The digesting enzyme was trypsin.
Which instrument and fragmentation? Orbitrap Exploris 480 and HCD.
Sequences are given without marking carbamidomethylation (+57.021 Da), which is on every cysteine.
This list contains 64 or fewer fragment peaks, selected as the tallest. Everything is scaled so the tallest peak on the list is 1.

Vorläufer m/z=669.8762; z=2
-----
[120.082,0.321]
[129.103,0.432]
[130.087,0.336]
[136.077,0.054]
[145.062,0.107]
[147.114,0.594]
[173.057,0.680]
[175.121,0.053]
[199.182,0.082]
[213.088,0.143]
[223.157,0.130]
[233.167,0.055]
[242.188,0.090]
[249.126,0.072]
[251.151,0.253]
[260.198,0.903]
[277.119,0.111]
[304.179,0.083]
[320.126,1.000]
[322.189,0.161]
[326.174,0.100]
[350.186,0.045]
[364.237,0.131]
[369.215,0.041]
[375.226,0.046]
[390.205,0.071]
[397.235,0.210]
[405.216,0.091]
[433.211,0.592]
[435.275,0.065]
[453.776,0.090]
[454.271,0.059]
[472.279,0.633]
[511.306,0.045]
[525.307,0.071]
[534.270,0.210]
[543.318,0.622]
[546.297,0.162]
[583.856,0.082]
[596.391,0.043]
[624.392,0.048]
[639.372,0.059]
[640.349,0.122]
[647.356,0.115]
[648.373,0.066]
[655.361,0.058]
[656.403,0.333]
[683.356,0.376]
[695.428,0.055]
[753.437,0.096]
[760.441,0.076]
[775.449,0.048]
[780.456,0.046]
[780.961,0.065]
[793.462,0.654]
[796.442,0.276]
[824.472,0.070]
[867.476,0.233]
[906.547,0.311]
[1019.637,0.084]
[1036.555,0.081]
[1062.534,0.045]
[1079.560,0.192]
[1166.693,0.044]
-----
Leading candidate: [Carbamyl]-EFLIHIAPDLK (fairly confident, 90%)
Mods: carbamylation on the N-terminus
Precursor error: +2.6 ppm
Cleavages seen: 10 of 10
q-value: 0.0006
Residues the ladder does not order: none
Ion assignments: b2 (320.126); y2 (260.198); b1 (173.057); y7 (793.462); y4 (472.279); y5 (543.318); y1 (147.114); b3 (433.211); y1-H2O (129.103); b5 (683.356); y1-NH3 (130.087); y6 (656.403); immonium F (120.082); y8 (906.547); b6 (796.442); internal IH (251.151); b7 (867.476); y7++ (397.235); b9 (1079.560); b4 (546.297); internal HIA (322.189); internal PD (213.088); internal LIH (364.237); internal IH-CO (223.157); a1 (145.062); internal PDL (326.174); a3 (405.216); y8++ (453.776); y2-H2O (242.188); y9 (1019.637); y10++ (583.856); y5-H2O (525.307); internal IHIA (435.275); y6-NH3 (639.372); y4-H2O (454.271); a5 (655.361); y7-H2O (775.449); y3 (375.226); internal FLIH (511.306); y10 (1166.693)